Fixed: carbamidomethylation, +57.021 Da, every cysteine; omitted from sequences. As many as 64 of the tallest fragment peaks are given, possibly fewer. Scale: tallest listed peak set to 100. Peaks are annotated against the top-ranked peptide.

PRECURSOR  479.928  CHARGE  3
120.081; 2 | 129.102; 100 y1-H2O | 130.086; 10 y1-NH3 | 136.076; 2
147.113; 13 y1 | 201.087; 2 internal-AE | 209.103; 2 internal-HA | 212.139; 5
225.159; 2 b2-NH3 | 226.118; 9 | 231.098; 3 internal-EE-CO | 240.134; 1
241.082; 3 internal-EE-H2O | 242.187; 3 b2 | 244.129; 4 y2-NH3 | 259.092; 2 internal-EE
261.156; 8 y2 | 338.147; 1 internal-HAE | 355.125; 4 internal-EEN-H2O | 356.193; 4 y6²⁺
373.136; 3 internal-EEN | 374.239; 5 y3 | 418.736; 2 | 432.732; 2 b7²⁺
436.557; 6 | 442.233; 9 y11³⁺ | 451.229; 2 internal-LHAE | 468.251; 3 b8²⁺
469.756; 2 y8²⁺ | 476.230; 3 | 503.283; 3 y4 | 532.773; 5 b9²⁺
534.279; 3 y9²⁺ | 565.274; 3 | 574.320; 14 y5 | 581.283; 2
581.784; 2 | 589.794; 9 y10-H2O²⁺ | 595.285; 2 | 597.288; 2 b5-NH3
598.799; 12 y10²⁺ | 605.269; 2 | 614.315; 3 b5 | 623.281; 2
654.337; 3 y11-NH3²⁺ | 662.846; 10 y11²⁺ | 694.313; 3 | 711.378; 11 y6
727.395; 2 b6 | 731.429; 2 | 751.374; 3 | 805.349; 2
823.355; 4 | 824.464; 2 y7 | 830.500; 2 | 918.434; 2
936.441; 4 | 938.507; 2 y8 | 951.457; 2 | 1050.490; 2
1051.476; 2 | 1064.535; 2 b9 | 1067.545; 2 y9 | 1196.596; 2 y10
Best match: LKEENLHAELNK
How sure: secure
Could also be: none in contention
Molecular formula: C62H104N18O21
Bond coverage: 11 of 11
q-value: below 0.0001
Order not fixed by the main ion series: none

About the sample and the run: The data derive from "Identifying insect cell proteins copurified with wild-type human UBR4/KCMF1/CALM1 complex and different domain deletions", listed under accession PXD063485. Source organism: Trichoplusia ni. Conditions of this sample: strain: High Five cells; material: purified recombinant human UBR4/KCMF1/CALM1 complex with copurified insect proteins; extract: HisTrap affinity and size-exclusion purification. For digestion, trypsin was used. Measured on Orbitrap Exploris 480 (HCD).